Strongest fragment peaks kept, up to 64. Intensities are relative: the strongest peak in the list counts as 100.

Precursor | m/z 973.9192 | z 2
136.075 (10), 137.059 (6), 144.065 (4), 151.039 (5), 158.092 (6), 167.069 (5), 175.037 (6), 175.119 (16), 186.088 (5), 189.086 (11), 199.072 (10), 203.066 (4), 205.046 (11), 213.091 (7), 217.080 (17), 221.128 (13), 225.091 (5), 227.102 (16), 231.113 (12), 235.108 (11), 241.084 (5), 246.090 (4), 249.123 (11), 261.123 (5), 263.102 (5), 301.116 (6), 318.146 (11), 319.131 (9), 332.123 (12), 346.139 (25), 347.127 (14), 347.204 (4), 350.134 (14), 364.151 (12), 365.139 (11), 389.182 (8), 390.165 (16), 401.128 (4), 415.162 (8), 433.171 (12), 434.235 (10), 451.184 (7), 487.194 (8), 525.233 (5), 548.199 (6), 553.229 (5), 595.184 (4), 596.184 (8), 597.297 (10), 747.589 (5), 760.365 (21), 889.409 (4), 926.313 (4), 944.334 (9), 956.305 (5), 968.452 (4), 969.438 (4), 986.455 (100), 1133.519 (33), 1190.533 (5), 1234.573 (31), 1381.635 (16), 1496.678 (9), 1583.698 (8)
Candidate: DTFSDFTFPEYYSTAR (confident)
Chemical formula: C90H119N19O30
Theoretical neutral mass: 1945.8370 Da
Matched intensity: 73%
Bond coverage: 13 of 15
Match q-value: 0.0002
From protein: Exosome complex exonuclease DIS3 (DIS3, Q08162)
Location: 248-263
Measured neutral mass: 1945.824 Da
Stretches of unproven order: D1-T2, T14-A15
Fragment annotation:
136.075 10 Y immonium
137.059 6 unassigned
144.065 4 unassigned
151.039 5 unassigned
158.092 6 y1-NH3
167.069 5 unassigned
175.037 6 unassigned
175.119 16 y1
186.088 5 unassigned
189.086 11 a2
199.072 10 b2-H2O
203.066 4 SD internal
205.046 11 unassigned
213.091 7 unassigned
217.080 17 b2
221.128 13 TF-CO internal
225.091 5 unassigned
227.102 16 PE internal
231.113 12 TF-H2O internal
235.108 11 FS internal
241.084 5 unassigned
246.090 4 unassigned
249.123 11 TF internal
261.123 5 unassigned
263.102 5 DF internal
301.116 6 unassigned
318.146 11 unassigned
319.131 9 unassigned
332.123 12 FSD-H2O internal
346.139 25 b3-H2O
347.127 14 unassigned
347.204 4 y3
350.134 14 FSD internal
364.151 12 b3
365.139 11 unassigned
389.182 8 unassigned
390.165 16 PEY internal
401.128 4 unassigned
415.162 8 unassigned
433.171 12 b4-H2O
434.235 10 y4
451.184 7 b4
487.194 8 unassigned
525.233 5 unassigned
548.199 6 b5-H2O
553.229 5 PEYY internal
595.184 4 unassigned
596.184 8 unassigned
597.297 10 y5
747.589 5 unassigned
760.365 21 y6
889.409 4 y7
926.313 4 unassigned
944.334 9 unassigned
956.305 5 unassigned
968.452 4 y8-H2O
969.438 4 y8-NH3
986.455 100 y8
1133.519 33 y9
1190.533 5 unassigned
1234.573 31 y10
1381.635 16 y11
1496.678 9 y12
1583.698 8 y13

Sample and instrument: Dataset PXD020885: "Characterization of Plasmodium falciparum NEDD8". Material from Saccharomyces cerevisiae was analysed. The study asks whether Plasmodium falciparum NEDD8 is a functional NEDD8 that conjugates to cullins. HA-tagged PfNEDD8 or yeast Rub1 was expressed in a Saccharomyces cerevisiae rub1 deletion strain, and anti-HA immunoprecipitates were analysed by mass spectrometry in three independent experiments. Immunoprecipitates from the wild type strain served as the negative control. Conditions of this sample: strain: BY4741; material: anti-HA immunoprecipitate of cell lysate; genotype: rub1 deletion expressing HA-tagged P. falciparum NEDD8; treatment: anti-HA immunoprecipitation; medium: YPD; extract: in-gel tryptic digest. Proteolytic enzyme: trypsin. The peptide ions were fragmented by HCD; the mass spectrometer was Q Exactive HF.